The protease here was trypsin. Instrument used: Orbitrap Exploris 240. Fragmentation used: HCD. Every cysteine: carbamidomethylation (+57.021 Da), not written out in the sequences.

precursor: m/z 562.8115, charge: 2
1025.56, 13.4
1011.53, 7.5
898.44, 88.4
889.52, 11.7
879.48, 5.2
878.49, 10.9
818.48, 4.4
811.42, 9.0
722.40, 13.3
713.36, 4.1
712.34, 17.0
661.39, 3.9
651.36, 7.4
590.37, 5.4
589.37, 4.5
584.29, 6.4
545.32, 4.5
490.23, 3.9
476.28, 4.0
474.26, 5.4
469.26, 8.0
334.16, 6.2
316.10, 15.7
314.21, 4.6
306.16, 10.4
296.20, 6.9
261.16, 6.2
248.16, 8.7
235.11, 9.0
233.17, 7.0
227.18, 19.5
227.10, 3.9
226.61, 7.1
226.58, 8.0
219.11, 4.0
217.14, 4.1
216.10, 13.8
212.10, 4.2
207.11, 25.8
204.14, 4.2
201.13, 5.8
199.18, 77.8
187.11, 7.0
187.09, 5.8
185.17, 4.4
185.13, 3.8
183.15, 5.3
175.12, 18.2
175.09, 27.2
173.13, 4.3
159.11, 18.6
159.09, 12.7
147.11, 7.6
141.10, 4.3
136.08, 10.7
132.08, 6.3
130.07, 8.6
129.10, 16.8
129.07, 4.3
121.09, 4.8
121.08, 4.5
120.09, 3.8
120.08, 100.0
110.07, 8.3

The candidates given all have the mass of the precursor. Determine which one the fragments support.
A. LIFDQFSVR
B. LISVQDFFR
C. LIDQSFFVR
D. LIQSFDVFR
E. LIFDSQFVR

LISVQDFFR, candidate B.

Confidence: 99%
Peaks accounted for:
120.08,imm(F)
121.09,imm(F)+i
159.11,int(SV-28)
173.13,int(IS-28)
175.12,y1
187.11,int(SV)
199.18,a2
201.13,int(IS)
227.18,b2
296.20,b3-18
314.21,b3
469.26,y3
584.29,y4
712.34,y5
811.42,y6
898.44,y7
1011.53,y8